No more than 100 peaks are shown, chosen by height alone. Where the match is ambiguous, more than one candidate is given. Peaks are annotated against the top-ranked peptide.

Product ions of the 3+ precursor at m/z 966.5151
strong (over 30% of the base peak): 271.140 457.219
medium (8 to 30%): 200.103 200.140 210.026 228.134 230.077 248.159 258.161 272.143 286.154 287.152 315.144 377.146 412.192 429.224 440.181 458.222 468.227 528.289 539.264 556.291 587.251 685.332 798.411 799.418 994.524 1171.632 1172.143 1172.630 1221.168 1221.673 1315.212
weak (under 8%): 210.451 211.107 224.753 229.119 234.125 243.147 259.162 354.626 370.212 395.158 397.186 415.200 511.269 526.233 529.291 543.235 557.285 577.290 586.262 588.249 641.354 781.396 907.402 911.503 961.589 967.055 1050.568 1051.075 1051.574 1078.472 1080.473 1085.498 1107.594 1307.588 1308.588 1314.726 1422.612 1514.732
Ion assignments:
* 200.10 = int AQ
* 200.14 = y3-NH3 2+
* 211.11 = int VE-H2O
* 229.12 = int VE
* 243.15 = a3
* 258.16 = int WV-CO
* 259.16 = int WV-CO iso1
* 271.14 = b3
* 272.14 = b3 iso1
* 286.15 = int WV
* 287.15 = int QW-CO
* 315.14 = int QW
* 397.19 = int WVE-H2O
* 415.20 = int WVE
* 429.22 = a4
* 457.22 = b4
* 458.22 = b4 iso1
* 539.26 = b5-NH3
* 556.29 = b5
* 685.33 = b6
* 781.40 = b7-NH3
* 798.41 = b7
* 799.42 = b7 iso1
* 911.50 = b8
* 961.59 = y8
* 1050.57 = y18 2+
* 1051.08 = y18 2+ iso1
* 1051.57 = y18 2+ iso2
* 1171.63 = y20 2+
* 1172.14 = y20 2+ iso1
* 1221.17 = y21 2+
* 1221.67 = y21 2+ iso1
Leading candidate: AAQWVELLSSAHQTREEAPLTYLRK (0.90)
Molecular formula: C129H205N37O39
Precursor mass error: +1.4 ppm
Measured neutral mass: 2896.523 Da

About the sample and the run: The study covers Leishmania tarentolae and Trypanosoma cruzi cruzi. Proteins were cut into peptides with trypsin. MS/MS acquired on Q Exactive.